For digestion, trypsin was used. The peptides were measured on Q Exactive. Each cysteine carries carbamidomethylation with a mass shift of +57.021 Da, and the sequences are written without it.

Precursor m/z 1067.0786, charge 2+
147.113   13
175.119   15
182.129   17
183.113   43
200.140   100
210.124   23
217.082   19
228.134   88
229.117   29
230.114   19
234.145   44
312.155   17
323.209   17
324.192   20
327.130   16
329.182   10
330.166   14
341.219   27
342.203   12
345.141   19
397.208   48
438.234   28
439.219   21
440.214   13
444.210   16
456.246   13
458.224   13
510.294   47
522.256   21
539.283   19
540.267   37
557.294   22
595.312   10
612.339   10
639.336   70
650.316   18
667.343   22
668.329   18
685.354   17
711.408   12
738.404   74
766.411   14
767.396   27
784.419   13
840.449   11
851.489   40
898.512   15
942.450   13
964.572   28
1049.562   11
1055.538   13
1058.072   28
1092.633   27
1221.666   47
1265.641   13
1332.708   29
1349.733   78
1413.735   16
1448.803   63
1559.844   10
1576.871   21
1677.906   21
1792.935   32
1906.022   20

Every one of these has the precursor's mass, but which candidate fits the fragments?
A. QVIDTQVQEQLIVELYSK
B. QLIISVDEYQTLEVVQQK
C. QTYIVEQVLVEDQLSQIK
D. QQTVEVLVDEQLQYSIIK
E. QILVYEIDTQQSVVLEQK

Answer: A (QVIDTQVQEQLIVELYSK). A count of matched b and y ions gives 22 for A, 1 for B, 2 for C, 3 for D and 1 for E.

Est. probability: 99%
Peak identities: 147.113 = y1, 200.140 = a2, 210.124 = b2-H2O, 217.082 = int. DT, 228.134 = b2, 229.117 = int. ID, 230.114 = int. TQ, 234.145 = y2, 312.155 = int. IDT-H2O, 323.209 = b3-H2O, 324.192 = b3-NH3, 327.130 = int. DTQ-H2O, 329.182 = int. TQV, 330.166 = int. IDT, 341.219 = b3, 342.203 = int. IVE, 345.141 = int. DTQ, 397.208 = y3, 438.234 = b4-H2O, 439.219 = b4-NH3, 444.210 = int. DTQV, 456.246 = b4, 458.224 = int. IDTQ, 510.294 = y4, 539.283 = b5-H2O, 540.267 = b5-NH3, 557.294 = b5, 639.336 = y5, 667.343 = b6-H2O, 668.329 = b6-NH3, 685.354 = b6, 738.404 = y6, 766.411 = b7-H2O, 767.396 = b7-NH3, 784.419 = b7, 851.489 = y7, 964.572 = y8, 1058.072 = precursor-H2O++, 1092.633 = y9, 1221.666 = y10, 1265.641 = b11-NH3, 1332.708 = y11-NH3, 1349.733 = y11, 1448.803 = y12, 1559.844 = y13-NH3, 1576.871 = y13, 1677.906 = y14, 1792.935 = y15, 1906.022 = y16